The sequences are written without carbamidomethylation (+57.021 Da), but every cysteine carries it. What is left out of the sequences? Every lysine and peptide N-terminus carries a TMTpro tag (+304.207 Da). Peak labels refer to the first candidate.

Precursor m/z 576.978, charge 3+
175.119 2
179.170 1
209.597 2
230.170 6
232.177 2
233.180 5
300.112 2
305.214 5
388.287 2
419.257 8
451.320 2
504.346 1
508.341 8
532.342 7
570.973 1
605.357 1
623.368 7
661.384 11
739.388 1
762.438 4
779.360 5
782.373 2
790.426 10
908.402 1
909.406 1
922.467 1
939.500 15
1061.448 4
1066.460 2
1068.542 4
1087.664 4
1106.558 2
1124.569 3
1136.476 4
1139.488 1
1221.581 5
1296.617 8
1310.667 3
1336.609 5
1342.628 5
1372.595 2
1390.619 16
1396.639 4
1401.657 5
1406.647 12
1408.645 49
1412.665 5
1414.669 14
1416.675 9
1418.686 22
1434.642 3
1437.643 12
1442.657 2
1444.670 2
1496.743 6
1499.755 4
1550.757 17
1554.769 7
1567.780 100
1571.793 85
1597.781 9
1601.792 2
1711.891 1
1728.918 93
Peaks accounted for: 451.320 is y1, 508.341 is y2, 623.368 is y3, 939.500 is y5, 1068.542 is y6, 1310.667 is y8, 419.257 is b1, 532.342 is b2, 661.384 is b3, 790.426 is b4, 1106.558 is b6, 1221.581 is b7, 605.357 is y3-18, 762.438 is y4-17, 922.467 is y5-17, 504.346 is a2, 570.973 is precursor-18^3, 1728.918 is precursor, 305.214 is tag ion
Best match: NLEECRDGK
Confidence: 90%
Mods: only the fixed ones
Formula: C59[13C]14H123N17[15N]4O24S
Theoretical neutral mass: 1727.9122 Da
Explained intensity: 29%
Cleavages seen: 7 of 8
From protein: Protein S100-A10 (S100A10, A0A9F2QC61)
Location: 58-66
Species: Python bivittatus
Precursor neutral mass: 1727.912 Da
Residues the ladder does not order: C5-R6

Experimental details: Sample organism: Python bivittatus. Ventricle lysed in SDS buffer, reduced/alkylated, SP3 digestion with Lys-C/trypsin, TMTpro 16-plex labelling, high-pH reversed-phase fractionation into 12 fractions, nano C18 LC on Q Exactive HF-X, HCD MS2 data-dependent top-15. Sample conditions: material: heart ventricle tissue; mixed: pooled feeding timepoints (TMT multiplex). enzyme=trypsin. MS used: Q Exactive HF-X. Fragments with a clear isotope pattern were recalculated as singly charged ions.